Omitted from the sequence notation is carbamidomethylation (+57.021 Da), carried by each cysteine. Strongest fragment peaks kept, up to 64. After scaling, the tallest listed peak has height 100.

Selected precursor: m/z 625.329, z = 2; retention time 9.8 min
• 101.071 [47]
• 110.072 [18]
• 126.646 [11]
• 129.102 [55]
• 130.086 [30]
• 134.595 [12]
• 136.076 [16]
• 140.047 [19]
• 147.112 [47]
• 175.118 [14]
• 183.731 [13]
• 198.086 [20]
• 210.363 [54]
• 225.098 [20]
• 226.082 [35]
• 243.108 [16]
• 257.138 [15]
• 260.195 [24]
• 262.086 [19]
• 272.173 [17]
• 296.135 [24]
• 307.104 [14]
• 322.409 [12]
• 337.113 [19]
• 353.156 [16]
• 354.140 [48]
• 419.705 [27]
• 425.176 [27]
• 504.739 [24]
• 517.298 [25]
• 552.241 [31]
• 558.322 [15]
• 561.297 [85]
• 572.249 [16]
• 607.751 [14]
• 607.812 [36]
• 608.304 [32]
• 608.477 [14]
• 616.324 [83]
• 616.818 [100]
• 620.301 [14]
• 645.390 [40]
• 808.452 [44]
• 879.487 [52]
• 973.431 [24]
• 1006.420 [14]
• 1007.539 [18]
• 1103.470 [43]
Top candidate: QNQAYKEQIK
Assignment confidence: near certain
Modified residues: none
Formula: C54H88N16O18
Theoretical neutral mass: 1248.6463 Da
Share of listed intensity explained: 60%
Backbone bonds with an ion: 8 of 9
Precursor neutral mass: 1248.643 Da
Residues the ladder does not order: E7-Q8
Annotated peaks: 101.071 -> a1, 129.102 -> y1-H2O, 130.086 -> y1-NH3, 136.076 -> imm Y, 147.112 -> y1, 225.098 -> b2-H2O, 226.082 -> b2-NH3, 243.108 -> b2, 260.195 -> y2, 353.156 -> b3-H2O, 354.140 -> b3-NH3, 425.176 -> b4-NH3, 517.298 -> y4, 561.297 -> y9++, 616.324 -> p-H2O++, 616.818 -> p-NH3++, 645.390 -> y5, 808.452 -> y6, 879.487 -> y7, 973.431 -> b8-NH3, 1007.539 -> y8

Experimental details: The biological material was derived from Actinia fragacea. Conditions of this sample: material: nematocysts; extract: SDT buffer protein extract, trypsin digest. The protease here was trypsin. These spectra were measured on Q Exactive HF.